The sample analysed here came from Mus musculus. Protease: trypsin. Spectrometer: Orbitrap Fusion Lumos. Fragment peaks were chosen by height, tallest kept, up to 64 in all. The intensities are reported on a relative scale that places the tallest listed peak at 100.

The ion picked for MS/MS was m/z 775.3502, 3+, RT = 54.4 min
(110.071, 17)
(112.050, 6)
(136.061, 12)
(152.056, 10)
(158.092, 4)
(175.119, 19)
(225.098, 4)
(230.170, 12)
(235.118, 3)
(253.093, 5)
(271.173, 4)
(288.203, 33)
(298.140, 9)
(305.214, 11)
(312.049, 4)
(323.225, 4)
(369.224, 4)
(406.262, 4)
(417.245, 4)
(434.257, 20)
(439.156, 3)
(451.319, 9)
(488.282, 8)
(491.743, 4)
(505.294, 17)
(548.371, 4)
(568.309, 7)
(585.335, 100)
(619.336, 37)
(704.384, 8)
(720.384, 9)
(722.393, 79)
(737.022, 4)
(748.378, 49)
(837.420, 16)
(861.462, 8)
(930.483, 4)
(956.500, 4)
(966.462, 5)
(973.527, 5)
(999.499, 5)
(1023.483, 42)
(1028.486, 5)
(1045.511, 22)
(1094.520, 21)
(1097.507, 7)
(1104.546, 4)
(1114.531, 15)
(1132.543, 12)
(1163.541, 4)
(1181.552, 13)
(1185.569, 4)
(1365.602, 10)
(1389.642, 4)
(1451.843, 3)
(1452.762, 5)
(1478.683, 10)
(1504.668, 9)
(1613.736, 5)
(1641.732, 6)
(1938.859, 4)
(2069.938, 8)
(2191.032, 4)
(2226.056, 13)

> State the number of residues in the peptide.
The peptide has 18 residues.

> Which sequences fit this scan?
(+304.21)-EANELS(+79.97)DSAGEDHPAELR, near certain, 98%

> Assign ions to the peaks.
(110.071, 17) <imm(H)>
(112.050, 6) <n/a>
(136.061, 12) <n/a>
(152.056, 10) <n/a>
(158.092, 4) <y1-NH3>
(175.119, 19) <y1>
(225.098, 4) <int(DH-CO)>
(230.170, 12) <n/a>
(235.118, 3) <int(HP)>
(253.093, 5) <int(DH)>
(271.173, 4) <y2-NH3>
(288.203, 33) <y2>
(298.140, 9) <int(PAE)>
(305.214, 11) <whole tag>
(312.049, 4) <n/a>
(323.225, 4) <n/a>
(369.224, 4) <n/a>
(406.262, 4) <a1>
(417.245, 4) <y3>
(434.257, 20) <b1>
(439.156, 3) <int(GEDH)>
(451.319, 9) <n/a>
(488.282, 8) <y4>
(491.743, 4) <n/a>
(505.294, 17) <b2>
(548.371, 4) <n/a>
(568.309, 7) <y5-NH3>
(585.335, 100) <y5>
(619.336, 37) <b3>
(704.384, 8) <y6-H2O>
(720.384, 9) <a4>
(722.393, 79) <y6>
(737.022, 4) <n/a>
(748.378, 49) <b4>
(837.420, 16) <y7>
(861.462, 8) <b5>
(930.483, 4) <b6-H3PO4>
(956.500, 4) <n/a>
(966.462, 5) <y8>
(973.527, 5) <n/a>
(999.499, 5) <n/a>
(1023.483, 42) <y9>
(1028.486, 5) <n/a>
(1045.511, 22) <b7-H3PO4>
(1094.520, 21) <y10>
(1097.507, 7) <n/a>
(1104.546, 4) <n/a>
(1114.531, 15) <n/a>
(1132.543, 12) <b8-H3PO4>
(1163.541, 4) <y11-H2O>
(1181.552, 13) <y11>
(1185.569, 4) <n/a>
(1365.602, 10) <y13-H3PO4>
(1389.642, 4) <b11-H3PO4>
(1451.843, 3) <n/a>
(1452.762, 5) <n/a>
(1478.683, 10) <y14-H3PO4>
(1504.668, 9) <b12-H3PO4>
(1613.736, 5) <n/a>
(1641.732, 6) <b13-H3PO4>
(1938.859, 4) <b16-H3PO4>
(2069.938, 8) <n/a>
(2191.032, 4) <n/a>
(2226.056, 13) <n/a>

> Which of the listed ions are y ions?
y1, y2, y3, y4, y5, y6, y7, y8, y9, y10 and y11.

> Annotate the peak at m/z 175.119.
m/z 175.119: y1, the last residue (R), charge 1+.